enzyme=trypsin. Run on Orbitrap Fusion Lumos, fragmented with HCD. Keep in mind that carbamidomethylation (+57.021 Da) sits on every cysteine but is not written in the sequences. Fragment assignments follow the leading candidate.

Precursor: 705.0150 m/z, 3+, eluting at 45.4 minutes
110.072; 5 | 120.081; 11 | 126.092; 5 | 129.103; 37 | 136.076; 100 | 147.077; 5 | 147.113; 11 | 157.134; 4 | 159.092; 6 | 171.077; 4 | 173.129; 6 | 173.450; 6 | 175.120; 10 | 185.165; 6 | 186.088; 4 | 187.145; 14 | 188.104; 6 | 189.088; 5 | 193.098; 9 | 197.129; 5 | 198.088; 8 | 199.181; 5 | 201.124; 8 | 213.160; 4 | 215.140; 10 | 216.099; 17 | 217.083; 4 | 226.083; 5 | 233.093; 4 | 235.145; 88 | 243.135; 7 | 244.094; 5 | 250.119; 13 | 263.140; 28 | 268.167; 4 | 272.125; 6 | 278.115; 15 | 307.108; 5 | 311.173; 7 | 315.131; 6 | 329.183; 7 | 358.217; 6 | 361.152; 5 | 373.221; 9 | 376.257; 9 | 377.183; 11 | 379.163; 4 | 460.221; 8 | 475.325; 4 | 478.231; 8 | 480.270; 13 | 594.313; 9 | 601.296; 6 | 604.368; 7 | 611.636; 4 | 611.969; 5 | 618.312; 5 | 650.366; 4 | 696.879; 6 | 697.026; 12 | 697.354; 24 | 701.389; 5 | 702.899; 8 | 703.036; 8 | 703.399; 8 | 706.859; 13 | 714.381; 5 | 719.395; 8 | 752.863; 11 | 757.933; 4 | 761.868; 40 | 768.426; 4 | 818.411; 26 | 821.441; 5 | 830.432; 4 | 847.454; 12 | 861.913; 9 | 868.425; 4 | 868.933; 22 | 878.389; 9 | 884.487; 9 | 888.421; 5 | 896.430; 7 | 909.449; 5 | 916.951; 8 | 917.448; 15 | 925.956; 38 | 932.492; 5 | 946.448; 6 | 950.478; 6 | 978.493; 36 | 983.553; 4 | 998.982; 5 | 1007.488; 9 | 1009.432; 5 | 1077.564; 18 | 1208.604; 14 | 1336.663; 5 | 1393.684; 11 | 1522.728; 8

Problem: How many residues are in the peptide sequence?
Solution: Length: 19 residues.

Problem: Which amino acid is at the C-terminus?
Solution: Lysine (K).

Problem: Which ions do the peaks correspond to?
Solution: {"147.113": "y1 +K", "376.257": "y3 +TK", "475.325": "y4 +V", "604.368": "y5 +E", "719.395": "y6 +D", "847.454": "y7 +Q", "978.493": "y8 +M", "1077.564": "y9 +V", "1208.604": "y10 +M", "1336.663": "y12 +GA", "1393.684": "y13 +G", "1522.728": "y14 +E", "761.868": "y14^2+", "818.411": "y15^2+ +I", "868.933": "y16^2+ +T", "925.956": "y17^2+ +N", "1007.488": "y18^2+ +Y", "263.140": "b2 +VY", "377.183": "b3 +N", "478.231": "b4 +T", "129.103": "y1-18", "701.389": "y6-18", "830.432": "y7-17", "752.863": "y14-18^2+", "916.951": "y17-18^2+", "917.448": "y17-17^2+", "998.982": "y18-17^2+", "460.221": "b4-18", "235.145": "a2", "173.129": "int(VT-28)", "186.088": "int(GGA)", "187.145": "int(TI-28)", "188.104": "int(NT-28)", "197.129": "int(TI-18)", "198.088": "int(NT-18)", "201.124": "int(VT)", "215.140": "int(TI)", "216.099": "int(NT)", "243.135": "int(IE)", "244.094": "int(QD)", "250.119": "int(YN-28)", "278.115": "int(YN)", "311.173": "int(NTI-18)", "315.131": "int(EGGA)", "329.183": "int(NTI)", "361.152": "int(YNT-18)", "379.163": "int(YNT)", "136.076": "immonium Y"}

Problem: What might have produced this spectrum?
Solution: VYNTIEGGAMVMQDEVTKK
Confidence: almost certain

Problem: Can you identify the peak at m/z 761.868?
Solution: Peak m/z 761.868 -> y14^2+: the last 14 residues (EGGAMVMQDEVTKK), charge 2+.